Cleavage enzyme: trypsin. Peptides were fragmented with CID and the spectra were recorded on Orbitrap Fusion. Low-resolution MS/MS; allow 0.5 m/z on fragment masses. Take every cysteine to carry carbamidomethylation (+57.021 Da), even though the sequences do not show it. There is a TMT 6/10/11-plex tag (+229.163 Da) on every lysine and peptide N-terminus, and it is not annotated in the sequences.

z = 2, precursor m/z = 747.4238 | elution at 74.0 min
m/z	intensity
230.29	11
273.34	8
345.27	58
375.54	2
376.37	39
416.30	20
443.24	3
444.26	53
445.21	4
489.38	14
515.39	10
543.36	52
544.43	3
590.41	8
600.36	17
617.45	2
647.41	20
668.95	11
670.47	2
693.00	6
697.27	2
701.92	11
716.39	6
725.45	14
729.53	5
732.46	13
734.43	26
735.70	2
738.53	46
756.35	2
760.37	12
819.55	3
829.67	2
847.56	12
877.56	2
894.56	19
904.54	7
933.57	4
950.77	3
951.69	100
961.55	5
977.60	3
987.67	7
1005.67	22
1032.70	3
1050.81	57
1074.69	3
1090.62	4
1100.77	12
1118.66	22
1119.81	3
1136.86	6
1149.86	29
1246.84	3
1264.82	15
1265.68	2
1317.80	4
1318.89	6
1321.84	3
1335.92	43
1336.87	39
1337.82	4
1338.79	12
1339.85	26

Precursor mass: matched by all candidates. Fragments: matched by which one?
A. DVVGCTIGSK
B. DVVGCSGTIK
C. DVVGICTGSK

The answer is B. Totals of matched b and y ions: 12 for A, 18 for B and 10 for C.

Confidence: firm, 99%
Identified fragments:
y7: 951.69
b1: 345.27
y8: 1050.81
b2: 444.26
b3: 543.36
precursor-H2O²⁺: 738.53
y1: 376.37
y9: 1149.86
y5: 734.43
b8: 1005.67
b9: 1118.66
a2: 416.30
y4: 647.41
y6: 894.56
b4: 600.36
y2: 489.38
a5: 732.46
b9-H2O: 1100.77
b5: 760.37
b6: 847.56
a3: 515.39
y3: 590.41
b7: 904.54
b8-H2O: 987.67
y5-H2O: 716.39
y7-H2O: 933.57
b2 isotope: 445.21
a9: 1090.62
a6: 819.55
b9 isotope: 1119.81
a8: 977.60
b3 isotope: 544.43
y8-H2O: 1032.70
b6-H2O: 829.67
y6-NH3: 877.56